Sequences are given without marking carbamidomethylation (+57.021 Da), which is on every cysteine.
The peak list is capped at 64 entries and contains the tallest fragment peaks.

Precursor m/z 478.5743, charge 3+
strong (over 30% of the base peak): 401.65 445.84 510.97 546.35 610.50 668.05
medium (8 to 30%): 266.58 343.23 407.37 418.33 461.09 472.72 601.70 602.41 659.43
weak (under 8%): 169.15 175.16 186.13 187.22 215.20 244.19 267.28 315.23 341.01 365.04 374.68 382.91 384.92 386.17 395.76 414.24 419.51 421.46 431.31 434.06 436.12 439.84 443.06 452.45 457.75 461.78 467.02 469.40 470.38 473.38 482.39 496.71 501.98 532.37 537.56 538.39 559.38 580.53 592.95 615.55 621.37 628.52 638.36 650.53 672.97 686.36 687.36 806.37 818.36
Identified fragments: 187.22: a2; 215.20: b2; 266.58: y4++; 315.23: a3; 343.23: b3; 407.37: y11+++; 414.24: b4; 418.33: y3; 419.51: y3 isotope; 445.84: y12+++; 472.72: precursor-H2O+++; 482.39: y8++; 510.97: y9++; 532.37: y4; 546.35: y10++; 601.70: y11-H2O++ or y11-NH3++; 610.50: y11++; 668.05: y12++; 686.36: b7; 687.36: b7 isotope
Suggested sequence: VDQAGKSSENRSR 99%
Monoisotopic mass: 1432.7019 Da
Backbone bonds with an ion: 8 of 12
From protein: Cold-inducible RNA-binding protein (CIRBP, A0A6J0TMW4)
Protein positions: 79-91
Protein's organism: Pogona vitticeps
Measured neutral mass: 1432.701 Da
Order not shown by the fragments: K6-S7, S8-E9, R11-R13

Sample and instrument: The sample derives from Pogona vitticeps. Proteins were proteolysed with trypsin. What were the spectra measured on? Orbitrap Fusion Lumos. Fragments were measured at unit resolution, so match them within 0.5 m/z.